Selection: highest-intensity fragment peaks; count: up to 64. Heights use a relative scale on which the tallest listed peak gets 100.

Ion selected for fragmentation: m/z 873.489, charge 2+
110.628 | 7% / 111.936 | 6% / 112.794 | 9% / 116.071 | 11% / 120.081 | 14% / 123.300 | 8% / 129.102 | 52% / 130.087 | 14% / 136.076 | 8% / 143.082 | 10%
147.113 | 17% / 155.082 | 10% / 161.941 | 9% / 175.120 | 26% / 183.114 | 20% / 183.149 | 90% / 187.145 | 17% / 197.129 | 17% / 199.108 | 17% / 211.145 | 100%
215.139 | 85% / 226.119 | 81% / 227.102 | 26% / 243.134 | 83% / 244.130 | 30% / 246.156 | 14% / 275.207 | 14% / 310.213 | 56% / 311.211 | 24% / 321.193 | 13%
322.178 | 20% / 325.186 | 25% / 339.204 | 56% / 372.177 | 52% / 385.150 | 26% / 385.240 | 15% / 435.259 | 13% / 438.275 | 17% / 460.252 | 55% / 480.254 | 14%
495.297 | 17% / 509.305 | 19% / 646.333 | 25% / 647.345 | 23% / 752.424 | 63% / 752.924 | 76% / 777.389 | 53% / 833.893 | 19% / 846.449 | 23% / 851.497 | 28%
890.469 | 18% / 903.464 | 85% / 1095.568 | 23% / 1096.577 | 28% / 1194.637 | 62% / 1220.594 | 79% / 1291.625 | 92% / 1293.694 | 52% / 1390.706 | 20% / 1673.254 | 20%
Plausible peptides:
1. ELPLVVEDKVEGYKK (prob. 0.99)
Modifications: none
Formula: C80H132N18O25
Monoisotopic mass: 1744.9611 Da
Intensity explained: 36%
Cleavages seen: 9 of 14
Protein: Large ribosomal subunit protein uL4 (RPL4, P36578)
Protein positions: 149-163
Protein's organism: Homo sapiens
Residues the ladder does not order: E1-L2, P3-L4, E7-D8, K9-E11
Ions assigned: 129.102 (y1-H2O), 130.087 (y1-NH3), 136.076 (imm. Y), 147.113 (y1), 215.139 (a2), 243.134 (b2), 275.207 (y2), 310.213 (int PLV), 322.178 (b3-H2O), 435.259 (b4-H2O), 438.275 (y3), 495.297 (y4), 752.424 (y13²⁺), 752.924 (y13²⁺+i), 851.497 (y7), 1095.568 (y9), 1096.577 (y9+i), 1194.637 (y10), 1293.694 (y11)

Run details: The analysed material came from Homo sapiens. How were the ions fragmented? By HCD.